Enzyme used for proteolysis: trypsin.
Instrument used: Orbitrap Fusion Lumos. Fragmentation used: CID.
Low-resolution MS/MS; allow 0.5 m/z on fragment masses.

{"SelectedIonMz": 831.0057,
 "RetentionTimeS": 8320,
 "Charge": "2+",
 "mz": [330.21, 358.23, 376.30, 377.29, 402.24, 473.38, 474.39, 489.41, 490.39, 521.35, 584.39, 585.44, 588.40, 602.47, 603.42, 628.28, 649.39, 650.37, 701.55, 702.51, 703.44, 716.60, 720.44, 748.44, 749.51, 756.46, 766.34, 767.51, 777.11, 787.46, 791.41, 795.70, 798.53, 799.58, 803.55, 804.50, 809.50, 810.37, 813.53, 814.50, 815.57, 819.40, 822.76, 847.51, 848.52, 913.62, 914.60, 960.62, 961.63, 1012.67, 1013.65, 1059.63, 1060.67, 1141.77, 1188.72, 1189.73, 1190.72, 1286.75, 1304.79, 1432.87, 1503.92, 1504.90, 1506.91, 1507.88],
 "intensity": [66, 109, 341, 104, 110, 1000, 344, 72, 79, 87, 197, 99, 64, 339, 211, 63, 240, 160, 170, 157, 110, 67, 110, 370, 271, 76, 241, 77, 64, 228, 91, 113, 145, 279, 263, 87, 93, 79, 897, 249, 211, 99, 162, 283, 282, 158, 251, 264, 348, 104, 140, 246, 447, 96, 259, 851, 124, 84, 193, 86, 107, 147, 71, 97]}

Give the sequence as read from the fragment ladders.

With m/z 831.0057 and charge 2+, the precursor has a neutral mass of 1659.997 Da.

y-ion ladder, read starting at the C-terminus, from H2O plus a proton (19.018):
y1 376.30: +357.28 = K(+229.16)
y2 473.38: +97.08 = P
y3 602.47: +129.09 = E
y4 701.55: +99.08 = V
y5 814.50: +112.95 = L/I
y6 913.62: +99.12 = V
y7 1012.67: +99.05 = V
What is left from the last y ion to MH+: 648.33 = an open gap

b-ion ladder, read starting at the N-terminus, from a single proton (1.007):
b1 358.23: +357.22 = Q with the terminal +229.16
b2 521.35: +163.12 = Y
b3 649.39: +128.04 = Q
b4 748.44: +99.05 = V
b5 847.51: +99.07 = V
b6 960.62: +113.11 = L/I
b7 1059.63: +99.01 = V
b8 1188.72: +129.09 = E
Step from the last b ion to MH+ less water: 454.27 = a gap that may be K(+229.16) + P (this step gives no order)

The matching sequence is [TMT6plex]-QYQVVLVEPK[TMT6plex], which has a calculated mass of 1659.997 Da. The masses do not tell L from I, so that choice is not read from the ladders.

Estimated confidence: very high
Peaks accounted for: 330.21 = a1+; 358.23 = b1+; 376.30 = y1+; 377.29 = y1+ M+1; 473.38 = y2+; 474.39 = y2+ M+1; 521.35 = b2+; 584.39 = y3-H2O+; 585.44 = y3-H2O+ M+1; 602.47 = y3+; 649.39 = b3+; 701.55 = y4+; 720.44 = a4+; 748.44 = b4+; 814.50 = y5+; 847.51 = b5+; 913.62 = y6+; 960.62 = b6+; 1012.67 = y7+; 1059.63 = b7+; 1188.72 = b8+; 1286.75 = y9-NH3+